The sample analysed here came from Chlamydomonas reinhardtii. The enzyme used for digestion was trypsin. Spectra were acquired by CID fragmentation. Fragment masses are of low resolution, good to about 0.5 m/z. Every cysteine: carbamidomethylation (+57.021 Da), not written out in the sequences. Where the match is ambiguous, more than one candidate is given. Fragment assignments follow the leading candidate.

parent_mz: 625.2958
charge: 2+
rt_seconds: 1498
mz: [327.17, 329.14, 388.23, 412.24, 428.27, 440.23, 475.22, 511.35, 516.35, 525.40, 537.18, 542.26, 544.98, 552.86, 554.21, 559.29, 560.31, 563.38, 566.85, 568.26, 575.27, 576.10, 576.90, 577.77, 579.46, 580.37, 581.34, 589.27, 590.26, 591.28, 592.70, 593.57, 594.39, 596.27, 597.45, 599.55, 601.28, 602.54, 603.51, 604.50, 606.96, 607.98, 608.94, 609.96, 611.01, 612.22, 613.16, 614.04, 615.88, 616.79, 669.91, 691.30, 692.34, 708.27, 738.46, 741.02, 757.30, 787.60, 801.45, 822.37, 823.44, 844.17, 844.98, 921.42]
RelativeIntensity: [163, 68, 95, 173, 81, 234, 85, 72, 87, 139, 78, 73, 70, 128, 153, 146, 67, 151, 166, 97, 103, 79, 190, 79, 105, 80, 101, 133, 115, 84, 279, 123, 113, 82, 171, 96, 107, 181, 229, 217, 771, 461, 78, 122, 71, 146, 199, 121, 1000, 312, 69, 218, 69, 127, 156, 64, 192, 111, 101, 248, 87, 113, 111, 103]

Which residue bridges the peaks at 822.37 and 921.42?
They sit 99.05 apart, and that matches valine (V) (residue mass 99.07).

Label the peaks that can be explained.
388.23 y(4); 475.22 y(5); 691.30 y(7); 822.37 y(8); 921.42 y(9); 525.40 y(10) 2+; 329.14 b(3); 428.27 b(4); 559.29 b(5); 542.26 b(5)-NH3; 757.30 b(7)-H2O; 615.88 prec-H2O 2+; 560.31 b(5) isotope; 692.34 y(7) isotope; 823.44 y(8) isotope

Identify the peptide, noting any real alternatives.
  AEQVMSESGGVR 99%

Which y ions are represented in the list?
y4, y5, y7, y8, y9 and y10.

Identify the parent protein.
pyruvate, phosphate dikinase (CHLRE_17g734548v5, A0A2K3CR97), residues 809 to 820.